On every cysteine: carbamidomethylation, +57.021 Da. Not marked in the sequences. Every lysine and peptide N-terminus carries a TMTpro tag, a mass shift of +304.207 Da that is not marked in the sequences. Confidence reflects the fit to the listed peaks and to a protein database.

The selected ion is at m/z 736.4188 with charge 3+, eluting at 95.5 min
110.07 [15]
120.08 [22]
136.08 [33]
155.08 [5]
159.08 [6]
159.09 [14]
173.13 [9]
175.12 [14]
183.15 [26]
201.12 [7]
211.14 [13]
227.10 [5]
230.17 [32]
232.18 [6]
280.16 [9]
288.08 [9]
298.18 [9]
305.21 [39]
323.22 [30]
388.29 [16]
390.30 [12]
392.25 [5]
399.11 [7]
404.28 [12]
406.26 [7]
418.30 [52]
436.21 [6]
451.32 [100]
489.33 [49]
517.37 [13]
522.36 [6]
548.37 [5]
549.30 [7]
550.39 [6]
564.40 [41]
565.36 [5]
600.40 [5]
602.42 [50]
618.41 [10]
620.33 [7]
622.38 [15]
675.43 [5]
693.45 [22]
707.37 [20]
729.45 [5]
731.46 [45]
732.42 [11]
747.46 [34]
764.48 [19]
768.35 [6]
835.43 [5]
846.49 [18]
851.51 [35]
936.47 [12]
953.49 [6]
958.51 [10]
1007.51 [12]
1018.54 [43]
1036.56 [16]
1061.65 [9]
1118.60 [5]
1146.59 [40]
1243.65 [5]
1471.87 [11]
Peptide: IAIEN[+0.9840]GDQPLSAELK (confidence 99%)
Mods: deamidation on N5; Formula: C85[13C]14H165N19[15N]4O32; Calculated mass: 2206.2342 Da; Mass error: +0.2 ppm; Matched intensity: 63%; Bond coverage: 13 of 14; Order not fixed by the main ion series: G6-D7
Annotation: 159.08 is int. SA; 173.13 is int. LS-28; 183.15 is int. PL-28; 201.12 is int. LS; 211.14 is int. PL; 280.16 is int. PLS-18; 288.08 is int. N[+0.9840]GD; 298.18 is int. PLS; 305.21 is cleaved tag; 390.30 is a1; 418.30 is b1; 451.32 is y1; 489.33 is b2; 564.40 is y2; 602.42 is b3; 675.43 is y3-18; 693.45 is y3; 731.46 is b4; 747.46 is y4-17; 764.48 is y4; 846.49 is b5; 851.51 is y5; 1018.54 is b7; 1061.65 is y7; 1118.60 is a8; 1146.59 is b8; 1243.65 is b9

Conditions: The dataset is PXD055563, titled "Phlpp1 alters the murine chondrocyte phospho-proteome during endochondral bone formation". The biological material was derived from Mus musculus. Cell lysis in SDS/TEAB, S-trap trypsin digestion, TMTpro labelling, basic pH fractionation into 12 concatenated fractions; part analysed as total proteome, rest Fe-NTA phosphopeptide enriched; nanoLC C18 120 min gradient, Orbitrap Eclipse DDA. The digesting enzyme was trypsin.